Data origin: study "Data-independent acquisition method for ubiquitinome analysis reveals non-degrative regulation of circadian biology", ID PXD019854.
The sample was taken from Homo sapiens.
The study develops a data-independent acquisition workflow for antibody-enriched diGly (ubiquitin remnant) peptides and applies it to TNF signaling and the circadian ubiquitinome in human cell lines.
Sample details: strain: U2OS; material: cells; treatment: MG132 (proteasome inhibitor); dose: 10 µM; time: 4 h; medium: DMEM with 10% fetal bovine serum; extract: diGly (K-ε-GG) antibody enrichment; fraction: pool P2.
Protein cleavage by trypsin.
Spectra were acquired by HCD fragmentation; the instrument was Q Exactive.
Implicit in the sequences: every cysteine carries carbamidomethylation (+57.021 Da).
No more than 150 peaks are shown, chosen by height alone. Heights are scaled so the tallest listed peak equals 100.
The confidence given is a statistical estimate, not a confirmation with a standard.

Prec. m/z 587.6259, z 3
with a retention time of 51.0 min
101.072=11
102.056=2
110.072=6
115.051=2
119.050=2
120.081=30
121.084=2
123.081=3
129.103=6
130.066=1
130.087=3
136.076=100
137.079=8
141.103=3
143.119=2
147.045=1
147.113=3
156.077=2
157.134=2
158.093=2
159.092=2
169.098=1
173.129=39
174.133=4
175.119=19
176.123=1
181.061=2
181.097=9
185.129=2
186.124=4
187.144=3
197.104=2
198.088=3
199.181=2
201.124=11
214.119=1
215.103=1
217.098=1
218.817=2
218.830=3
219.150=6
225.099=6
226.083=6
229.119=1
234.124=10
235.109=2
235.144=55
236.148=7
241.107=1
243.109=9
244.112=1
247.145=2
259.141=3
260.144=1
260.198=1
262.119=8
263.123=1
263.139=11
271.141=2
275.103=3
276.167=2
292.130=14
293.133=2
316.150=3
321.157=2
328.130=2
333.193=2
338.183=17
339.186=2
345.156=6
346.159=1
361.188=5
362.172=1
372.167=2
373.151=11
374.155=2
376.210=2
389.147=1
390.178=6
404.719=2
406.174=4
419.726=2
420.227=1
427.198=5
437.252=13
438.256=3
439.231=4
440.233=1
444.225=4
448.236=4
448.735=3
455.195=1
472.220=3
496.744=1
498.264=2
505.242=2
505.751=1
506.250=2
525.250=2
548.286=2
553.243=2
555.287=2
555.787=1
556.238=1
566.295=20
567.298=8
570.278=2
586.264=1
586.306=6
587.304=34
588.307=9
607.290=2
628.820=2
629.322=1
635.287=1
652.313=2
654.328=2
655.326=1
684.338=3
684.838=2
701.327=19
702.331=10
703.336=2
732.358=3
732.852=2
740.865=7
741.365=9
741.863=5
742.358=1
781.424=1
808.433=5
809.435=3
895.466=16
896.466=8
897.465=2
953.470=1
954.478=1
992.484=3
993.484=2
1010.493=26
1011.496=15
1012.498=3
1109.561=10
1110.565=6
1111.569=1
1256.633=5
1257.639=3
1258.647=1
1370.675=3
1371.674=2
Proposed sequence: VYQNFVDSK[GG]EVYR
Probability: 0.99
Other candidates: none
Monoisotopic mass: 1759.8529 Da
Bond coverage: 11 of 12
Protein match: DNA excision repair protein ERCC-6 (ERCC6, Q03468)
Protein's organism: Homo sapiens
Observed mass: 1759.856 Da
Ion assignments: 175.119 y1; 338.183 y2; 437.252 y3; 566.295 y4; 808.433 y5; 404.719 y5++; 895.466 y6; 448.236 y6++; 1010.493 y7; 505.751 y7++; 1109.561 y8; 555.287 y8++; 1256.633 y9; 628.820 y9++; 1370.675 y10; 263.139 b2; 505.242 b4; 652.313 b5; 158.093 y1-NH3; 321.157 y2-NH3; 548.286 y4-H2O; 439.231 y6-H2O++; 992.484 y7-H2O; 496.744 y7-H2O++; 740.865 y11-H2O++; 635.287 b5-NH3; 235.144 a2; 201.124 int. EV-CO; 215.103 int. VD; 219.150 int. FV-CO; 229.119 int. EV; 234.124 int. NF-CO; 243.109 int. QN; 247.145 int. FV; 262.119 int. NF; 292.130 int. YQ; 361.188 int. NFV; 362.172 int. FVD; 390.178 int. QNF; 406.174 int. YQN; 553.243 int. YQNF; 101.072 imm(Q); 102.056 imm(E); 120.081 imm(F); 136.076 imm(Y); 121.084 imm(F) isotope; 137.079 imm(Y) isotope; 176.123 y1 isotope; 236.148 a2 isotope; 244.112 int. QN isotope; 263.123 int. NF isotope; 293.133 int. YQ isotope; 339.186 y2 isotope; 438.256 y3 isotope; 448.735 y6++ isotope; 506.250 y7++ isotope; 555.787 y8++ isotope; 567.298 y4 isotope; 629.322 y9++ isotope; 741.365 y11-H2O++ isotope; 741.863 y11-H2O++ 2nd isotope; 742.358 y11-H2O++ 3rd isotope; 809.435 y5 isotope; 896.466 y6 isotope; 897.465 y6 2nd isotope; 993.484 y7-H2O isotope; 1011.496 y7 isotope; 1012.498 y7 2nd isotope; 1110.565 y8 isotope; 1111.569 y8 2nd isotope; 1257.639 y9 isotope; 1258.647 y9 2nd isotope; 1371.674 y10 isotope